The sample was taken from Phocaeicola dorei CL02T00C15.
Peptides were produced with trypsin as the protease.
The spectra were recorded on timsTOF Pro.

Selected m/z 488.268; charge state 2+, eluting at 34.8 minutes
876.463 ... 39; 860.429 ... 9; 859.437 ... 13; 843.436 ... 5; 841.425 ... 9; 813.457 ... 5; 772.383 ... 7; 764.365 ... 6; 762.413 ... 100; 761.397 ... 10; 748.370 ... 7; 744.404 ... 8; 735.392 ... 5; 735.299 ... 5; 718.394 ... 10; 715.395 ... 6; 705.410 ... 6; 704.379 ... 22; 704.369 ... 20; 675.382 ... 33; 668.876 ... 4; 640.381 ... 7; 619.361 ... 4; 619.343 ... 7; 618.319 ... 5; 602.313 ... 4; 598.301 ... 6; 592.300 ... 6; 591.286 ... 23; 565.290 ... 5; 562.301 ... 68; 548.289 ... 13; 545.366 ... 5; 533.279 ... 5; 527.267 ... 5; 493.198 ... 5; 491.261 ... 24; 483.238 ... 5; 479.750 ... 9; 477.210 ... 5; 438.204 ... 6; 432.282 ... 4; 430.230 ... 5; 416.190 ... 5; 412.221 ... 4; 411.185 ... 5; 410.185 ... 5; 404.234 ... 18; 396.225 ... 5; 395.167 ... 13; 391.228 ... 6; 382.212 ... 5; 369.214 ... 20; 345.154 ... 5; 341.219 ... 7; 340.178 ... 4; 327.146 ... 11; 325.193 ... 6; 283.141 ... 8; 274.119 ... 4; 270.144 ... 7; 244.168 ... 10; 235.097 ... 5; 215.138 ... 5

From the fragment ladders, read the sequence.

A neutral mass of 974.521 Da follows from the precursor at m/z 488.268 with charge 2+.

Beginning at water plus a proton (19.018), read the y ions from the C-terminus:
y? 404.234: +385.216 = a gap (residues unknown)
y? 491.261: +87.027 = S
y? 562.301: +71.040 = A
y? 675.382: +113.081 = L/I
y? 762.413: +87.031 = S
y? 876.463: +114.050 = N
MH+ exceeds the last y ion by 99.07, corresponding to V

Result: VNSLAS{385.216}, incomplete where a mass is shown. Any L could be I.

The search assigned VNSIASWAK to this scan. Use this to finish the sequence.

385.216 Da is WAK, whose residues add up to 385.211.
Calculated mass 974.519 Da; observed 974.521 Da.

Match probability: 0.99
Peak identities: 404.234 y(3)+, 491.261 y(4)+, 562.301 y(5)+, 675.382 y(6)+, 762.413 y(7)+, 876.463 y(8)+, 744.404 y(7)-H2O+, 859.437 y(8)-NH3+, 283.141 b(3)-H2O+, 396.225 b(4)-H2O+, 479.750 parent-NH3++, 274.119 internal-SW, 327.146 internal-ASW-H2O, 345.154 internal-ASW